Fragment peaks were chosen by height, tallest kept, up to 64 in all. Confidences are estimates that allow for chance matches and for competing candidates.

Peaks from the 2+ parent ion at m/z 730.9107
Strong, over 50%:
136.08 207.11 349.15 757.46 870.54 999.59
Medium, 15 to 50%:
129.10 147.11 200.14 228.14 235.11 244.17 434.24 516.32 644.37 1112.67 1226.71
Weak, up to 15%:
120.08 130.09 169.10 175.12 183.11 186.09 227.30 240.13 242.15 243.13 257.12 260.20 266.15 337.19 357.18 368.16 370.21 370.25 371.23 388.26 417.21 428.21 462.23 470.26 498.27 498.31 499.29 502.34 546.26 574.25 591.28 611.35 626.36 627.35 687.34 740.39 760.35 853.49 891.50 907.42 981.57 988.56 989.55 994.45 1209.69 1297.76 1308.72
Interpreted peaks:
- y1, 147.11
- y2, 260.20
- y3, 388.26
- y4, 516.32
- y5, 644.37
- y6, 757.46
- y7, 870.54
- y8, 999.59
- y9, 1112.67
- y10, 1226.71
- y11, 1297.76
- b2, 235.11
- b3, 349.15
- b4, 462.23
- b5, 591.28
- y1-H2O, 129.10
- y1-NH3, 130.09
- y3-H2O, 370.25
- y3-NH3, 371.23
- y4-H2O, 498.31
- y4-NH3, 499.29
- y5-NH3, 627.35
- y8-H2O, 981.57
- y10-NH3, 1209.69
- b5-NH3, 574.25
- b6-NH3, 687.34
- a2, 207.11
- a4, 434.24
- internal AN, 186.09
- internal NI-CO, 200.14
- internal NI, 228.14
- internal LQ, 242.15
- internal IE, 243.13
- internal QQ, 257.12
- internal NIE, 357.18
- internal LQQ, 370.21
- internal ANIE, 428.21
- internal NIEL, 470.26
- internal LQQQ, 498.27
- imm. Y, 136.08
Suggested sequence: YANIELLQQQIK
Confidence: 99%
Modifications: none
Elemental formula: C66H109N17O20
Calculated mass: 1459.8035 Da
Cleavages seen: 11 of 11
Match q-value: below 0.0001
Neutral mass: 1459.807 Da
Peptide ends: one end was not made by the enzyme
Order not shown by the fragments: none

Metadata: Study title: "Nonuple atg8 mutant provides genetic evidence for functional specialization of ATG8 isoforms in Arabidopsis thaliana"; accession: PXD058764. Species of origin: Arabidopsis thaliana. Sample details: strain: Col-0; material: seedlings, 7-day-old; extract: streptavidin pull-down of biotinylated proteins, on-bead trypsin digest. Enzyme used for proteolysis: trypsin. These are HCD spectra acquired on Orbitrap Exploris 480.